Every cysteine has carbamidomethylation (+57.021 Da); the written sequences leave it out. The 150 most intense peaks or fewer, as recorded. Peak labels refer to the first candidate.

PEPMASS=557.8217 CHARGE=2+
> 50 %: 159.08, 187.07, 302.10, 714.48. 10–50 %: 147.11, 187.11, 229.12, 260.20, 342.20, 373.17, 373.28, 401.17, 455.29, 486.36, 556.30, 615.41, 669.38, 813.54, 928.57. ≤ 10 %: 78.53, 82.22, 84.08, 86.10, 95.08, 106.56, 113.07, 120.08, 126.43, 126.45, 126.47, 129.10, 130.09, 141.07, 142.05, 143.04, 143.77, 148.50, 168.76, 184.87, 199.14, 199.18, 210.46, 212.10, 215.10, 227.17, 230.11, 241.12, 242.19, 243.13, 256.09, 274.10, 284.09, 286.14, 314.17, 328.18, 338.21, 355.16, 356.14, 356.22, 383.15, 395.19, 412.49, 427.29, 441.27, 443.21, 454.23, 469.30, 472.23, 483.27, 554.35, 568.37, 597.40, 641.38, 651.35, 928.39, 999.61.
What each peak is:
147.11 y1
260.20 y2
373.28 y3
486.36 y4
615.41 y5
714.48 y6
813.54 y7
928.57 y8
999.61 y9
187.07 b2
302.10 b3
401.17 b4
129.10 y1-H2O
130.09 y1-NH3
242.19 y2-H2O
597.40 y5-H2O
284.09 b3-H2O
383.15 b4-H2O
159.08 a2
274.10 a3
373.17 a4
187.11 DV-CO internal
199.14 VV internal
199.18 LL-CO internal
215.10 DV internal
227.17 LL internal
229.12 VE internal
243.13 EL internal
286.14 ADV internal
314.17 DVV internal
328.18 VVE internal
338.21 ELL-H2O internal
342.20 VEL internal
356.22 ELL internal
441.27 VVEL internal
443.21 DVVE internal
455.29 VELL internal
469.30 ELLL internal
84.08 immonium K-NH3
86.10 immonium L/I
Potential peptides:
1. N(+0.98)ADVVELLLK - firm, 99%
Intensity explained: 88% | Bonds covered: 9 of 9 | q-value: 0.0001 | Taxon: Sordaria macrospora | Neutral mass: 1113.629 Da

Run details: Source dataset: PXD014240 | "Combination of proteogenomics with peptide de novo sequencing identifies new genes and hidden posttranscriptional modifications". Material from Sordaria macrospora was analysed. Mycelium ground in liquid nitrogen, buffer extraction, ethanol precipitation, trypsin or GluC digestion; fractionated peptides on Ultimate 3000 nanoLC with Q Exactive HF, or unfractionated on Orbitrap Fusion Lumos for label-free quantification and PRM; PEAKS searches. Sample details: strain: R19027 (wild type); genotype: wild type; genome: PRJNA391581; material: mycelium; time: 7 days; medium: BMM liquid medium; method: trypsin digestion, pH 8. Enzymatic digestion was performed using trypsin.